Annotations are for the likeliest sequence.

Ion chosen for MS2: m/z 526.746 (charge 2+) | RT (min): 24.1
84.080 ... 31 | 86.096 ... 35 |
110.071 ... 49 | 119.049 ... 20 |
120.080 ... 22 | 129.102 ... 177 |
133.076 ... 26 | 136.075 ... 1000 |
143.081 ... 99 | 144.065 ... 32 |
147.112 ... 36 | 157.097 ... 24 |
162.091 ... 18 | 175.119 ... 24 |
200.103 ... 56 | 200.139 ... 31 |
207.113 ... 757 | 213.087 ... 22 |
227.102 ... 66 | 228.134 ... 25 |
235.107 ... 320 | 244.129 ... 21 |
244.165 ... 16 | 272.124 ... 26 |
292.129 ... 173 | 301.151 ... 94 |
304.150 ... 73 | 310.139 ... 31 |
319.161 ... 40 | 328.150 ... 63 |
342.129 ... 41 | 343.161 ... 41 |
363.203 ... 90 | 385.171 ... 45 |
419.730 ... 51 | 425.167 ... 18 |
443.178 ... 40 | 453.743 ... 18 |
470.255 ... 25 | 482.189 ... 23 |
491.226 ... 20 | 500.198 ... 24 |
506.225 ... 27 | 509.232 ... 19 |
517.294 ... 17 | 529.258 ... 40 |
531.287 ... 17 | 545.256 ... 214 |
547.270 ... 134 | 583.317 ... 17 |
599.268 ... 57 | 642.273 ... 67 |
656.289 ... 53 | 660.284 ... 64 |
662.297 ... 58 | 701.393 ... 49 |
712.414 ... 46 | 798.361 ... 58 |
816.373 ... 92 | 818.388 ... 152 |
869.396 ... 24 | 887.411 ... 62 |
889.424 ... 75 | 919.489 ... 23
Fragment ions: 147.112 -> y1 +K, 547.270 -> y5, 662.297 -> y6 +D, 818.388 -> y8 +GV, 889.424 -> y9 +A, 235.107 -> b2 +YA, 292.129 -> b3 +G, 506.225 -> b5 +VD, 129.102 -> y1-18, 529.258 -> y5-18, 207.113 -> a2, 157.097 -> internal GV, 228.134 -> internal AGV, 272.124 -> internal GVD, 328.150 -> internal VDP(+15.99), 343.161 -> internal AGVD, 385.171 -> internal GVDP(+15.99), 84.080 -> immonium K-17, 136.075 -> immonium Y
Interpretation: YAGVDP(+15.99)ETGK - likely
Neutral mass: 1051.477 Da

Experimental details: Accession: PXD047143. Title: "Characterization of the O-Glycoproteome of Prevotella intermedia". Species of origin: Prevotella intermedia ATCC 25611 = DSM 20706. Sample conditions: strain: ATCC 25611. Proteins were digested with trypsin. Run on Orbitrap Fusion Lumos.